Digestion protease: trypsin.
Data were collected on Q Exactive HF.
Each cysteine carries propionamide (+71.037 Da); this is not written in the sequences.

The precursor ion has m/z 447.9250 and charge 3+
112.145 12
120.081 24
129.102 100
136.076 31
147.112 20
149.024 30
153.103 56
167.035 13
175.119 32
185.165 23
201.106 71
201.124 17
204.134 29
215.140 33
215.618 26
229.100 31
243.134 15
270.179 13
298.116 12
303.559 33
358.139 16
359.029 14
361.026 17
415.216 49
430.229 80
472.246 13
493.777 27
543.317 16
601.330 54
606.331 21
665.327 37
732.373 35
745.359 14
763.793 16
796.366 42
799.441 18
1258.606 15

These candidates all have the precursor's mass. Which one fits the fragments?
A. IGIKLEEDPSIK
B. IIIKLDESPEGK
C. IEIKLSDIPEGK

The answer is C. Matched b and y fragment ions: 1 for A, 4 for B and 9 for C.

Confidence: 0.99
Interpreted peaks:
  147.112 y1
  204.134 y2
  430.229 y4
  215.618 y4++
  543.317 y5
  745.359 y7
  493.777 y9++
  243.134 b2
  799.441 b7
  129.102 y1-H2O
  606.331 y11-NH3++
  215.140 a2